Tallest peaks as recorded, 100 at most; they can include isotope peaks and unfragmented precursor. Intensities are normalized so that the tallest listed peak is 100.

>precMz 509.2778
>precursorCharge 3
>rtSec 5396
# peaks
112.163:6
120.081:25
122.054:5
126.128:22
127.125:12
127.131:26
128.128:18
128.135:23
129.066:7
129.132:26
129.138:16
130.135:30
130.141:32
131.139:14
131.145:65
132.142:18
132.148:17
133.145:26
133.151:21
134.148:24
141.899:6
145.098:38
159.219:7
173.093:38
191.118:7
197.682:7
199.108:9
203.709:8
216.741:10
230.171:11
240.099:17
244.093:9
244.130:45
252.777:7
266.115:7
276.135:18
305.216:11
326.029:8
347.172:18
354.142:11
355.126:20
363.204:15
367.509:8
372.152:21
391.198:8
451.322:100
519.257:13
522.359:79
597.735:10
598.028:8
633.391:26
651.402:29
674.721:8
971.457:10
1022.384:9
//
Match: TAAFQQDLEAK[TMTpro] 99%
Mods: a TMTpro tag on K11 | Chemical formula: C61[13C]7H109N15[15N]2O22 | Share of listed intensity explained: 81% | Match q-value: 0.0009 | Protein: Coiled-coil domain-containing protein 127 (Ccdc127, Q3TC33) | Precursor neutral mass: 1524.812 Da | Stretches of unproven order: T1-A2, Q6-L8
Assignments: 120.081 immonium F, 126.128 reporter, 127.125 reporter, 127.131 reporter, 128.128 reporter, 128.135 reporter, 129.132 reporter, 129.138 reporter, 130.135 reporter, 130.141 reporter, 131.139 reporter, 131.145 reporter, 132.142 reporter, 132.148 reporter, 133.145 reporter, 133.151 reporter, 134.148 reporter, 145.098 a2, 173.093 b2, 244.093 internal-QD, 244.130 b3, 276.135 internal-FQ, 305.216 whole tag, 347.172 internal-AFQ, 363.204 a4, 372.152 internal-QQD, 391.198 b4, 451.322 y1, 519.257 b5, 522.359 y2, 633.391 y3-H2O, 651.402 y3

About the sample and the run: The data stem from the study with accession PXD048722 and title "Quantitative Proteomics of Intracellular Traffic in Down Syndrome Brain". Taxon: Mus musculus. Experimental condition: strain: Ts65Dn x B6C3F1 offspring; material: cerebral cortex synaptic fraction; extract: Triton-insoluble synaptic fraction. Proteins were digested with trypsin. The instrument was Orbitrap Fusion.